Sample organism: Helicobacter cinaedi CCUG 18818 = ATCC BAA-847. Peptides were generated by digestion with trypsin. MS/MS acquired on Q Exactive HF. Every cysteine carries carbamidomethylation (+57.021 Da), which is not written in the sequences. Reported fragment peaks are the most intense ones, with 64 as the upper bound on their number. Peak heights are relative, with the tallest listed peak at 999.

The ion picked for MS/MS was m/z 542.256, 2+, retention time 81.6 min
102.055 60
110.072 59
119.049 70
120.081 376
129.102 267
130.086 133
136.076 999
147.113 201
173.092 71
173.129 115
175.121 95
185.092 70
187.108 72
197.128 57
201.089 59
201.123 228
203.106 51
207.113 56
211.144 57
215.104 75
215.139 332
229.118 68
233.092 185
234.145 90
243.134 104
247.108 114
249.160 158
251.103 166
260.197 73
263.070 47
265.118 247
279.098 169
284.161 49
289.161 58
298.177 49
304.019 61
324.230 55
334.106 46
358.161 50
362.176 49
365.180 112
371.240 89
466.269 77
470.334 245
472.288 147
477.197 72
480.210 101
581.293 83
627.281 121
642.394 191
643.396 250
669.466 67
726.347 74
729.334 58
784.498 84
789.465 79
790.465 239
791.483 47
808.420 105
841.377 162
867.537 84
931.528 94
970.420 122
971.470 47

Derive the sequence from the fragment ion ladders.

Precursor at m/z 542.256 and 2+, hence neutral mass 1082.497 Da.

We read the y series from the C-terminus, starting from water plus a proton (19.018):
y1 147.113: +128.095 = K
y2 234.145: +87.032 = S
y4 480.210: +246.065 = a gap consistent with D + M
y5 627.281: +147.071 = F
y6 726.347: +99.066 = V
y7 841.377: +115.030 = D
y8 970.420: +129.043 = E
Step from the final y ion to the whole peptide (MH+): 113.08 = L/I

b series (read from the N-terminus; start 1.007, a proton):
b2 243.134: +242.127 = a gap consistent with E + L/I, or K + N
b3 358.161: +115.027 = D

Together the steps give LEDVF(246.065 Da)SK, with each open stretch written as its mass. I and L are not distinguished.

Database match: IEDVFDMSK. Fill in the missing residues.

246.065 Da is DM, whose residues add up to 246.067.
Whole peptide: calculated 1082.495 Da, measured 1082.497.

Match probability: 0.99
Peak identities:
| m/z | ion |
|---|---|
| 102.055 | imm(E) |
| 120.081 | imm(F) |
| 129.102 | y1-H2O |
| 130.086 | y1-NH3 |
| 147.113 | y1 |
| 215.139 | a2 |
| 234.145 | y2 |
| 243.134 | b2 |
| 334.106 | int. DMS |
| 358.161 | b3 |
| 477.197 | y8-NH3 2+ |
| 480.210 | y4 |
| 627.281 | y5 |
| 726.347 | y6 |
| 841.377 | y7 |
| 970.420 | y8 |
Probably co-isolated: EYFGITPVR (2+, m/z 541.29): y1 175.121, y3 371.240, y4 472.288, y6 642.394, y7 789.465